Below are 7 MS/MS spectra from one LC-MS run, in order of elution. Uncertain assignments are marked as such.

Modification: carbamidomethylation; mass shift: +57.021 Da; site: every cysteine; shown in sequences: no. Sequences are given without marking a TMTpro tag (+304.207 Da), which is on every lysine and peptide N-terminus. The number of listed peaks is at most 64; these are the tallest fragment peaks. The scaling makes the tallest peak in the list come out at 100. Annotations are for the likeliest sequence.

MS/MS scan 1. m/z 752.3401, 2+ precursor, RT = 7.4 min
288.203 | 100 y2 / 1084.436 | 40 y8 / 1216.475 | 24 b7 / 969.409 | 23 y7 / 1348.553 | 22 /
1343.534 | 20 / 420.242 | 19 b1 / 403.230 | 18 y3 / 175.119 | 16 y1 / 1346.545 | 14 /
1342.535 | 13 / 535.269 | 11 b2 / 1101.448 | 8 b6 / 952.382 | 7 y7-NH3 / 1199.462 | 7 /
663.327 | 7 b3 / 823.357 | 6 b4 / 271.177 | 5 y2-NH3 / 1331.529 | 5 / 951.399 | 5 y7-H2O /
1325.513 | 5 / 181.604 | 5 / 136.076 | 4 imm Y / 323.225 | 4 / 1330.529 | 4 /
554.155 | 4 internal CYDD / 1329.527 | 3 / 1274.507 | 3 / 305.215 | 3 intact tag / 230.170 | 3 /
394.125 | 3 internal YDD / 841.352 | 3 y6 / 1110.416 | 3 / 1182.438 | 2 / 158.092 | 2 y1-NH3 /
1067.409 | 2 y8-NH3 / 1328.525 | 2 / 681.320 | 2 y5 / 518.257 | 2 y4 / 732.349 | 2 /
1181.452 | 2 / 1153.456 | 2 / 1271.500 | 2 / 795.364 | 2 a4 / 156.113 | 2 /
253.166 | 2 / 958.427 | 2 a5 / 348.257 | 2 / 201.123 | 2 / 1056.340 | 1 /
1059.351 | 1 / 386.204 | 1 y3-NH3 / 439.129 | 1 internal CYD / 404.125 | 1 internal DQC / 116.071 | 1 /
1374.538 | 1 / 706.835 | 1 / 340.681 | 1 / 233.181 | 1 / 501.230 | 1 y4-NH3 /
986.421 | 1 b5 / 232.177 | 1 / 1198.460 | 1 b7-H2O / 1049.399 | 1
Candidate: N[Deamidated]DQCYDDIR
Probability correct: 99%
Elemental formula: C55[13C]7H95N15[15N]2O24S
Monoisotopic mass: 1502.6632 Da
Intensity explained: 70%

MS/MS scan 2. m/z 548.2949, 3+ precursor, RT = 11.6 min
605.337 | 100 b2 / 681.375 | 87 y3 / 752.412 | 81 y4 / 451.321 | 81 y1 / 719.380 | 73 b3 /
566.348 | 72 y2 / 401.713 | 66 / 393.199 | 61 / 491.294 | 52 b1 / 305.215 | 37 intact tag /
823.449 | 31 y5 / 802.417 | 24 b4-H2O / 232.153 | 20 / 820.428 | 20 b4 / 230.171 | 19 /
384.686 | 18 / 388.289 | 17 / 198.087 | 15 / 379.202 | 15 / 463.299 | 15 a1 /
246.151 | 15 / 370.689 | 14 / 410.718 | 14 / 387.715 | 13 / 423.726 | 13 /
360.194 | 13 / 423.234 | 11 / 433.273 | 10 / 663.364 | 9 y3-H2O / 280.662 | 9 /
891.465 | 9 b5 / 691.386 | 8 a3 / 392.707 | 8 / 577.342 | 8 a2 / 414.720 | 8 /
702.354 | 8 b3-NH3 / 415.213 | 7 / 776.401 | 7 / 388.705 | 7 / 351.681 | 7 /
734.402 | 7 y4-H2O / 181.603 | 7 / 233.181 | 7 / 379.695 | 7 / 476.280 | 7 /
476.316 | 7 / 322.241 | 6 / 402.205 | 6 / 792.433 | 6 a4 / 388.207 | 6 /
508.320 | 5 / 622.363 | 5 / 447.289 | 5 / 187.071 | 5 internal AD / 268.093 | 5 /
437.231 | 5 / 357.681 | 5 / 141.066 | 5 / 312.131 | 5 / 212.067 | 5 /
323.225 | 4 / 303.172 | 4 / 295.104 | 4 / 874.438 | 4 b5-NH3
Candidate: WNNTAADDK
Probability correct: 99%
Elemental formula: C59[13C]14H113N15[15N]4O23
Monoisotopic mass: 1641.8608 Da
Intensity explained: 60%

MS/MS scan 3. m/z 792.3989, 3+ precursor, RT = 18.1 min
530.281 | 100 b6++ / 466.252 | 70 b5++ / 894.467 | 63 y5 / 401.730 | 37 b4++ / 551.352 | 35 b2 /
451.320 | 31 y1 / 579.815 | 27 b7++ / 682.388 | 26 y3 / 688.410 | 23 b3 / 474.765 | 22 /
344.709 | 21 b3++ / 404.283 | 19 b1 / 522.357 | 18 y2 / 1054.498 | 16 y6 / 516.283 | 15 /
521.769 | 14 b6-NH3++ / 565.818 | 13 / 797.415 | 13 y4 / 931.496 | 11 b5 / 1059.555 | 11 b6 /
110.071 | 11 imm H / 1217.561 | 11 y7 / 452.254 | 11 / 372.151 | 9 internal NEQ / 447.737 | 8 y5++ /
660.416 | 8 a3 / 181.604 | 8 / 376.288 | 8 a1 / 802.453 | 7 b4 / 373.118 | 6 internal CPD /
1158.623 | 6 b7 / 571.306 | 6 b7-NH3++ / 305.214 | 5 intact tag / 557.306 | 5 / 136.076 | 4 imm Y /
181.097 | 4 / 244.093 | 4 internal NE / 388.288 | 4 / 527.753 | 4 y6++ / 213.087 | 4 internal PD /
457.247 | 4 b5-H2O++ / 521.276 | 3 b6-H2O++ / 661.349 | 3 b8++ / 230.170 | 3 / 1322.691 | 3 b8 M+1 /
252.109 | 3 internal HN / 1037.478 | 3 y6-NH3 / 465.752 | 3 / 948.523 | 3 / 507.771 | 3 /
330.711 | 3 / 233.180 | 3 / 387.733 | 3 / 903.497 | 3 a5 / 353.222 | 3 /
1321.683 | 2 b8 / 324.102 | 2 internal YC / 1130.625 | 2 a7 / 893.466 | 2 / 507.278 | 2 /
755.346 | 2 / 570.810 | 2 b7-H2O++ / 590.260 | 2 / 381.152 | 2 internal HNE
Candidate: VFHNEQVYCPDCAK
Probability correct: 99%
Elemental formula: C92[13C]14H161N23[15N]4O30S2
Monoisotopic mass: 2374.1695 Da
Intensity explained: 86%

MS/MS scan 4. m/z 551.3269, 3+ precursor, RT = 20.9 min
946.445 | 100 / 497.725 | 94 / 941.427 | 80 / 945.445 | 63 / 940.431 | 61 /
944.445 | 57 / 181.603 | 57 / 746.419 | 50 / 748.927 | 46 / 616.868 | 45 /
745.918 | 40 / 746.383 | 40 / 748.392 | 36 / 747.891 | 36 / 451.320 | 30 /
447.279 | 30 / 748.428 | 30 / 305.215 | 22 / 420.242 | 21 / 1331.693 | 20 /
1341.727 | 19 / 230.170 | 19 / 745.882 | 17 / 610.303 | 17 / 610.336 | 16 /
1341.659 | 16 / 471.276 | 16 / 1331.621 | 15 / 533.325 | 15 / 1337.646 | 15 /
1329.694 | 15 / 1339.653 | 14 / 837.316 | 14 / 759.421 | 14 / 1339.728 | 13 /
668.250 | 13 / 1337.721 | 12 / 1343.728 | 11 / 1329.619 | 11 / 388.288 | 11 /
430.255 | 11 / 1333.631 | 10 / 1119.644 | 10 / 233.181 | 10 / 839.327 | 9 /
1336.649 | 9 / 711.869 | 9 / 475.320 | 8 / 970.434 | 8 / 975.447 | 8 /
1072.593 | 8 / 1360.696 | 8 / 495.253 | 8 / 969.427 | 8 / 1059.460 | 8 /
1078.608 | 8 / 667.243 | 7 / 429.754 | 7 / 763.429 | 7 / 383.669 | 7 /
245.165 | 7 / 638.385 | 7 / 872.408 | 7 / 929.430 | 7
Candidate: no peptide assigned

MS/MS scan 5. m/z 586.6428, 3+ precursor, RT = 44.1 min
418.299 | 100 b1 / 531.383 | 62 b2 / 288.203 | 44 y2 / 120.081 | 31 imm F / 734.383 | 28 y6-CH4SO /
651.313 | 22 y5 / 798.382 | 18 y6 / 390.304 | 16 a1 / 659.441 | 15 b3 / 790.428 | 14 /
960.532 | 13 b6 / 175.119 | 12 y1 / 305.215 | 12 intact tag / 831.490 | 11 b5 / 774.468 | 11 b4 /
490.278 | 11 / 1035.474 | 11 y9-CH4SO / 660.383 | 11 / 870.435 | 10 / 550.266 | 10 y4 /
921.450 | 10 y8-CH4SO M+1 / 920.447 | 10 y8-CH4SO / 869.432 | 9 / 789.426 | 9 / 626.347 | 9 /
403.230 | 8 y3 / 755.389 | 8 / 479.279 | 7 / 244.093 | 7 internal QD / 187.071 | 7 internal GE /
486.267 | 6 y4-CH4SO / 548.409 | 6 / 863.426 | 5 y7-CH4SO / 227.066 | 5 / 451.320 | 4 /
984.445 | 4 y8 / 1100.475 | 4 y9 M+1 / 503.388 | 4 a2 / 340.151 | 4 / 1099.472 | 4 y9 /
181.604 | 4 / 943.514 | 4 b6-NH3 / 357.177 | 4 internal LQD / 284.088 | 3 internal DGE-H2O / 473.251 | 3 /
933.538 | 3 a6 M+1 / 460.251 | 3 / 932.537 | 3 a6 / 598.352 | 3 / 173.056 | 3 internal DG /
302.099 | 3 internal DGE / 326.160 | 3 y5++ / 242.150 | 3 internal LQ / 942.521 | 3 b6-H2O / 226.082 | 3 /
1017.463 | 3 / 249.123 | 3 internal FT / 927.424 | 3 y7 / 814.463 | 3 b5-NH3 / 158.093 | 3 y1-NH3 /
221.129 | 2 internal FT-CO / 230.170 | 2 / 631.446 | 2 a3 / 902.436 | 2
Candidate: LLQDGEFTM[Oxidation]DLR
Probability correct: 99%
Elemental formula: C70[13C]7H125N17[15N]2O25S
Monoisotopic mass: 1756.8990 Da
Intensity explained: 80%

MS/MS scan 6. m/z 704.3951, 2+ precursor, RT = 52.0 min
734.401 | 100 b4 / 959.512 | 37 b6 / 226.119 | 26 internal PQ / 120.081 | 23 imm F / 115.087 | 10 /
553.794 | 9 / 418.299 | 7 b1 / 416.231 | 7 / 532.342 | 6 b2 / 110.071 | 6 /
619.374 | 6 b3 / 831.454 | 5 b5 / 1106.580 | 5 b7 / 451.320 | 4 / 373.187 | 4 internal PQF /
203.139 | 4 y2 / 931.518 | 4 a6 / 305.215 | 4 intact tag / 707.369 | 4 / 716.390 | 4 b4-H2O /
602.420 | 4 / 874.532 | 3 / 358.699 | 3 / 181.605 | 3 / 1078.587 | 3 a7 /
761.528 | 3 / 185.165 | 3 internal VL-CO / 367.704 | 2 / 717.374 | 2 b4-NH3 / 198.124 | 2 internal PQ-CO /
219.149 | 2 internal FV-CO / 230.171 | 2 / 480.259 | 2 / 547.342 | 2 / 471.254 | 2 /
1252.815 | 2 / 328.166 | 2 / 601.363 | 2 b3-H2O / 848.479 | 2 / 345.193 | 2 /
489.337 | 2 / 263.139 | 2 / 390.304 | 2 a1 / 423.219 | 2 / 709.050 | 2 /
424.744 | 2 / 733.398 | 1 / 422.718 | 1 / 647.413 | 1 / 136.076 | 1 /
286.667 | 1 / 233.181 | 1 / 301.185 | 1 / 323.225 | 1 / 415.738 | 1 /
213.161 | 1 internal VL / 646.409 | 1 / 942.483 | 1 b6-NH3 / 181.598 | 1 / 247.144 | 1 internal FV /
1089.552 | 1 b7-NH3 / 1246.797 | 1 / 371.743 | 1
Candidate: LNSDPQFVLA
Probability correct: 99%
Elemental formula: C58[13C]7H103N13[15N]2O19
Monoisotopic mass: 1406.7730 Da
Intensity explained: 72%

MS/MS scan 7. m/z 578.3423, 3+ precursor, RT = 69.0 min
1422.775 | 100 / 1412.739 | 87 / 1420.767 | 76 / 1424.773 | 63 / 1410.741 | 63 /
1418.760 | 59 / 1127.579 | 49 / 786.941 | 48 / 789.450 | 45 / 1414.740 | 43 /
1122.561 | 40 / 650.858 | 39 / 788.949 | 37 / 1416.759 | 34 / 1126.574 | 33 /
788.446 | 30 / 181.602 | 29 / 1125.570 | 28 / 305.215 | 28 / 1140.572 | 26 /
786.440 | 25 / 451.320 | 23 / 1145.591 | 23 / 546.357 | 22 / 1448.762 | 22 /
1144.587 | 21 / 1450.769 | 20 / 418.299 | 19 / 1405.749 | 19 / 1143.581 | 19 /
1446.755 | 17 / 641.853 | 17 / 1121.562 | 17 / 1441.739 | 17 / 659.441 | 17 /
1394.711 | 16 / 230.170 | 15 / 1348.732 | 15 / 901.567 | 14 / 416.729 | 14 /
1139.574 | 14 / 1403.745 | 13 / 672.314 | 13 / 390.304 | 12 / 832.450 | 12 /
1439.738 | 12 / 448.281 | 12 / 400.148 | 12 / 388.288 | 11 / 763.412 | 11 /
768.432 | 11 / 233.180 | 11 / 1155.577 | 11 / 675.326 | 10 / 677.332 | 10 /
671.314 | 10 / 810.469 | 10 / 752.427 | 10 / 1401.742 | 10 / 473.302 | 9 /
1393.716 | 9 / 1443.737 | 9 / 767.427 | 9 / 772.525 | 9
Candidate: no confident match

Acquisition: Taxonomy: Mus musculus. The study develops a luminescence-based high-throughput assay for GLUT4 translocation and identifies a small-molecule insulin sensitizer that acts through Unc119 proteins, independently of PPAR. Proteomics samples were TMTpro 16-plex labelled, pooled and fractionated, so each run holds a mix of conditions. The sample: multiplex: pooled TMTpro-16plex channels of mixed experimental conditions. Protein cleavage by trypsin. Fragmentation: HCD; instrument: Orbitrap Eclipse.